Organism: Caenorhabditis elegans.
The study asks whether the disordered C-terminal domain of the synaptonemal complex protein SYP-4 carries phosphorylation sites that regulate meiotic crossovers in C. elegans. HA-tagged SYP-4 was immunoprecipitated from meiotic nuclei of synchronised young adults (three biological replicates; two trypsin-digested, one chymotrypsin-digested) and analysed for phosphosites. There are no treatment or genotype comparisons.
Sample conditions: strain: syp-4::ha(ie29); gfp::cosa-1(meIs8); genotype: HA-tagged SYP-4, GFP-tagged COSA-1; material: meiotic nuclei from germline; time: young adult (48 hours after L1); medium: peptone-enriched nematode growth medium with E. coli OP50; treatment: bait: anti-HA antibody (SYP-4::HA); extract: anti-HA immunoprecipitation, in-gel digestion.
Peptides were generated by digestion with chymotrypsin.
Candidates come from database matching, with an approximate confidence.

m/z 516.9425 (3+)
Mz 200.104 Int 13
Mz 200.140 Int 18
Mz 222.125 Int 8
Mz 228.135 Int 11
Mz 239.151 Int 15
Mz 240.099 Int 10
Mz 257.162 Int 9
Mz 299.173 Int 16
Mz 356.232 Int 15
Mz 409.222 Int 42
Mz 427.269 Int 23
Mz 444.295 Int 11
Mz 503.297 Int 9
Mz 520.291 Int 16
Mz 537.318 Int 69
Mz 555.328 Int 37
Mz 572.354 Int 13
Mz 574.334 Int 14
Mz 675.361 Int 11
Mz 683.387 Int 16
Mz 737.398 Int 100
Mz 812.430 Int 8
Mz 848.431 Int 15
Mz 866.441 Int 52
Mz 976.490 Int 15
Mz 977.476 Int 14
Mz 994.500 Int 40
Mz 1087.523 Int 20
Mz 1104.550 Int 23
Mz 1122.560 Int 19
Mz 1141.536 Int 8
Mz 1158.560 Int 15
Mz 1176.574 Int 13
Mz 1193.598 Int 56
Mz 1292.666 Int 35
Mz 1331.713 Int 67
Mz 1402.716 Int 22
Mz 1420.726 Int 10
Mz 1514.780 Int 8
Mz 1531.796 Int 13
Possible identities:
1) KQVAQQEAEKARY, probability 99%
Modified residues: none
Precursor error: +0.0 ppm
Explained intensity: 78%
Source protein: Mitochondrial prohibitin complex protein 1 (phb-1, Q9BKU4)
Observed mass: 1547.806 Da
Order not shown by the fragments: A8-E9, A11-Y13
Peak labels: AQ internal at 200.104 | KA internal at 200.140 | QV internal at 228.135 | b2-H2O at 239.151 | b2 at 257.162 | QVA internal at 299.173 | b3 at 356.232 | y3 at 409.222 | b4 at 427.269 | y4-NH3 at 520.291 | y4 at 537.318 | b5 at 555.328 | b6 at 683.387 | y6 at 737.398 | b7 at 812.430 | y7-H2O at 848.431 | y7 at 866.441 | y8-H2O at 976.490 | y8-NH3 at 977.476 | y8 at 994.500 | y9-H2O at 1104.550 | y9 at 1122.560 | y10-NH3 at 1176.574 | y10 at 1193.598 | y11 at 1292.666 | y12-H2O at 1402.716 | y12 at 1420.726